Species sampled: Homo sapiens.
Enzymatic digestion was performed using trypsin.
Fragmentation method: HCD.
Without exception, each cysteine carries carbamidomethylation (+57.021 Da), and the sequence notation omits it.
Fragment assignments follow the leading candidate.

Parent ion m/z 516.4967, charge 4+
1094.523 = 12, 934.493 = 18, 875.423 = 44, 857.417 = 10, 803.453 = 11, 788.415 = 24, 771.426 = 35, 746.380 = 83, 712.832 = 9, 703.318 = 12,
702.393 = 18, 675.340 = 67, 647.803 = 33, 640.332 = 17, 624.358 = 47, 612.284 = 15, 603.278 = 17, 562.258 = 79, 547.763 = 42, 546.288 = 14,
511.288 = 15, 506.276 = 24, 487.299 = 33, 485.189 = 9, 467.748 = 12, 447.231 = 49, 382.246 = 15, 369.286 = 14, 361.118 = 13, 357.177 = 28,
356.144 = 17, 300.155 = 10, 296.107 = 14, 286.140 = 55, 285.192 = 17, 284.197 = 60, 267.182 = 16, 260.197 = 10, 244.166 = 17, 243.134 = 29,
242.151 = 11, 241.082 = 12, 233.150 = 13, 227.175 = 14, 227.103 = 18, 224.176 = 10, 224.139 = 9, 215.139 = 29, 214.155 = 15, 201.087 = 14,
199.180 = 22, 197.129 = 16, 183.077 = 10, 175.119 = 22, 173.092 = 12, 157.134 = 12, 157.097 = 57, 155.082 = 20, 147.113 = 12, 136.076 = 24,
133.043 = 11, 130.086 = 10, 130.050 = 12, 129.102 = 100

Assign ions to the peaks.
y1 +K (147.11), y2 +P (244.17), y4 +SR (487.30), y5 +H (624.36), y6 +F (771.43), y7 +Y (934.49), y7^2 (467.75), y8 +C (1094.52), y8^2 (547.76), y9^2 +E (612.28), y10^2 +A (647.80), b2 +(+43.01)-KL (285.19), b3 +P (382.25), b4 +E (511.29), b5 +E (640.33), y1-H2O (129.10), y1-NH3 (130.09), y9-H2O^2 (603.28), y11-H2O^2 (703.32), b2-H2O (267.18), internal-PEE (356.14), internal-AEC (361.12), internal-PEEE (485.19), Imm-C(cam) (133.04), Imm-Y (136.08)

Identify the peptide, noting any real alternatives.
(+43.01)-KLPEEEAECYFHSRPK (99%)

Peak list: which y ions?
y1, y2, y4, y5, y6, y7, y8, y9 and y10.

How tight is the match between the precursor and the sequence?
The deviation from the calculated m/z of 516.4967 is -0.1 ppm.

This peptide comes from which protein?
Pyridoxine-5'-phosphate oxidase (PNPO, Q9NVS9), residues 148 to 163.